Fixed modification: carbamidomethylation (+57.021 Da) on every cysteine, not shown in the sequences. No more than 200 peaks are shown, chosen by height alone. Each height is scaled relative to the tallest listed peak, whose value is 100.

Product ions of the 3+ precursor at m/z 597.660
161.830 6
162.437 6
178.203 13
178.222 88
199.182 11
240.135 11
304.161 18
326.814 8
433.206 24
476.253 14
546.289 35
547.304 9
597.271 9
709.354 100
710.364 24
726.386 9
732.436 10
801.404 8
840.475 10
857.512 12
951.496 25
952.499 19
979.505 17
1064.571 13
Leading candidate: EKINELLK(gg)YIEER (confidence 0.99)
Elemental formula: C79H131N21O26
Intensity explained: 59%
Observed mass: 1789.958 Da
Stretches of unproven order: E1-L6, E12-R13
Fragment annotation:
240.14 → b2-H2O
304.16 → y2
433.21 → y3
476.25 → y6²⁺
546.29 → y4
709.35 → y5
710.36 → y5 isotope
840.48 → b7
951.50 → y6
952.50 → y6 isotope
1064.57 → y7

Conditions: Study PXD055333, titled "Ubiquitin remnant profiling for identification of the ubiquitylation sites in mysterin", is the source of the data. The biological source of the sample is Homo sapiens. Sample details: strain: HEK293T; material: cells; extract: K-ε-GG ubiquitin remnant peptide enrichment. Cleavage enzyme: trypsin. Tandem mass spectra were obtained on Orbitrap Fusion Lumos by means of HCD fragmentation.